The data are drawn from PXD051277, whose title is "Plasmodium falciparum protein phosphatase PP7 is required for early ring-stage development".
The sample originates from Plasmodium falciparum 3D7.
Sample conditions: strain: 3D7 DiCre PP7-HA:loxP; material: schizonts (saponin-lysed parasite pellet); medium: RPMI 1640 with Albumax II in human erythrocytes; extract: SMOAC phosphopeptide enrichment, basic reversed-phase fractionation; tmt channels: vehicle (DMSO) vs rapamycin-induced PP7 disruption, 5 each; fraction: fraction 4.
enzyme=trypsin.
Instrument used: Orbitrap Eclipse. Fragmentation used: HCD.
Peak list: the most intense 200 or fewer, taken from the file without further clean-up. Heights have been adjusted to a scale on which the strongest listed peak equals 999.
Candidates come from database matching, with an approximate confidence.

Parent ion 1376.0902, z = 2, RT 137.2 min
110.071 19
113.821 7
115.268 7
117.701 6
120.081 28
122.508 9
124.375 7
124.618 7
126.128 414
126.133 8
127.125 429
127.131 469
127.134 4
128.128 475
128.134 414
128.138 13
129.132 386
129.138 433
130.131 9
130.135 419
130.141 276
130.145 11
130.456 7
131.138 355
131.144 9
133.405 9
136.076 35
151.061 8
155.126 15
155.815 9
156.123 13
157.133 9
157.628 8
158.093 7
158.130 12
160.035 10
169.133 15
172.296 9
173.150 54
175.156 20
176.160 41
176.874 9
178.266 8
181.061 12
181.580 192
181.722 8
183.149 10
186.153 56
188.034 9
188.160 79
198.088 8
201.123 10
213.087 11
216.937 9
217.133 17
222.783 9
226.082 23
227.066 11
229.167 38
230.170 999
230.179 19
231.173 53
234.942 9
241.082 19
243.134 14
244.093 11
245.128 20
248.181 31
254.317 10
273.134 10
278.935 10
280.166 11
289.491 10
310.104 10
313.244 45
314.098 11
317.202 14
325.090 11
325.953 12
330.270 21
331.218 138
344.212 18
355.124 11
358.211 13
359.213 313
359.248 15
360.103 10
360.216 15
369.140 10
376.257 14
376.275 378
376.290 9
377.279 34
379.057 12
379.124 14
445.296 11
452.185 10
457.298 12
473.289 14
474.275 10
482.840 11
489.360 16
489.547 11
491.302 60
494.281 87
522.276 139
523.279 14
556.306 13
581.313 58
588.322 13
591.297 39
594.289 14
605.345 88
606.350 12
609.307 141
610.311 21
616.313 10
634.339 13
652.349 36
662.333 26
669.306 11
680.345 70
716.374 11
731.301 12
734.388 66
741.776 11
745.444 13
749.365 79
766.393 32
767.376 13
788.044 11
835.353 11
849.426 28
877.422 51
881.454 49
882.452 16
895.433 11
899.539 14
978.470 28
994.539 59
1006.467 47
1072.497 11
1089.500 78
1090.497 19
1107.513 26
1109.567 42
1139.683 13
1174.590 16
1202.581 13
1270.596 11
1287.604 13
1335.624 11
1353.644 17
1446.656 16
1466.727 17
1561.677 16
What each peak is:
| m/z | ion |
|---|---|
| 376.275 | y1 +K(tmt) |
| 491.302 | y2 +D |
| 605.345 | y3 +N |
| 734.388 | y4 +E |
| 881.454 | y5 +F |
| 994.539 | y6 +L |
| 1109.567 | y7 +D |
| 1353.644 | y9 +ED |
| 1466.727 | y10 +I |
| 359.213 | b1 +(tmt)-E |
| 522.276 | b2 +Y |
| 609.307 | b3 +S |
| 680.345 | b4 +A |
| 359.248 | y1-NH3 |
| 473.289 | y2-H2O |
| 474.275 | y2-NH3 |
| 588.322 | y3-NH3 |
| 716.374 | y4-H2O |
| 1335.624 | y9-H2O |
| 591.297 | b3-H2O |
| 662.333 | b4-H2O |
| 749.365 | b5-H3PO4 |
| 877.422 | b6-H3PO4 |
| 1006.467 | b7-H3PO4 |
| 331.218 | a1 |
| 494.281 | a2 |
| 581.313 | a3 |
| 652.349 | a4 |
| 226.082 | int. EN-H2O |
| 243.134 | int. IE |
| 244.093 | int. EN |
| 360.103 | int. EDD |
| 120.081 | immonium F |
| 136.076 | immonium Y |
| 230.170 | tag ion |
| 126.128 | tag reporter |
| 126.133 | tag reporter |
| 127.125 | tag reporter |
| 127.131 | tag reporter |
| 127.134 | tag reporter |
| 128.128 | tag reporter |
| 128.134 | tag reporter |
| 128.138 | tag reporter |
| 129.132 | tag reporter |
| 129.138 | tag reporter |
| 130.131 | tag reporter |
| 130.135 | tag reporter |
| 130.141 | tag reporter |
| 130.145 | tag reporter |
| 131.138 | tag reporter |
| 131.144 | tag reporter |
| 231.173 | tag ion isotope |
| 360.216 | b1 isotope |
| 377.279 | y1 isotope |
| 523.279 | b2 isotope |
| 606.350 | y3 isotope |
| 610.311 | b3 isotope |
| 882.452 | y5 isotope |
Putative peptide: (tmt)-EYSAS(ph)QET(ph)IEDDLFENDK(tmt)
How sure: 99%
Monoisotopic mass: 2750.1655 Da; Mass error: +0.1 ppm; Intensity explained: 81%; Cleavages seen: 13 of 17; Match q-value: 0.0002; Protein match: Uncharacterized protein (PF3D7_1363100, A0A5K1K9B5); Organism: Plasmodium falciparum; Precursor neutral mass: 2750.166 Da; Residues the ladder does not order: S5-T8, E10-D11